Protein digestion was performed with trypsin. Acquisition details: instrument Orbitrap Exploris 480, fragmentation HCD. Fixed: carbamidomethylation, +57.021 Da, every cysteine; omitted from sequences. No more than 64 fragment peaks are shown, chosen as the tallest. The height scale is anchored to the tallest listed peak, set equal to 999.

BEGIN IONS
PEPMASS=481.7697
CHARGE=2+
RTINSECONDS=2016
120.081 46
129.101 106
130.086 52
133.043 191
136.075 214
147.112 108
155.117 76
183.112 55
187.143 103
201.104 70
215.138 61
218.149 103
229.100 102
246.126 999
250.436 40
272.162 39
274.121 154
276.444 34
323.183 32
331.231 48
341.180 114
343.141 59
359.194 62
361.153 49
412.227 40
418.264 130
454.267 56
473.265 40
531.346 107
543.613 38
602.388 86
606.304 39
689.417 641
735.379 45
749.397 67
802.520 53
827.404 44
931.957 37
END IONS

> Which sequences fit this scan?
CLSAISLAK
Match confidence: 0.99
Other candidates: nothing close

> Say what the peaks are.
y1 +K 147.112
y2 +A 218.149
y3 +L 331.231
y4 +S 418.264
y5 +I 531.346
y6 +A 602.388
y7 +S 689.417
b2 +CL 274.121
b3 +S 361.153
y1-H2O 129.101
y1-NH3 130.086
b3-H2O 343.141
a1 133.043
a2 246.126
internal LSA 272.162
internal SAIS 359.194

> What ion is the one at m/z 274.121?
That's b2 at m/z 274.121, in other words the first 2 residues (CL), charge 1+.

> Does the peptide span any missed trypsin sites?
Zero.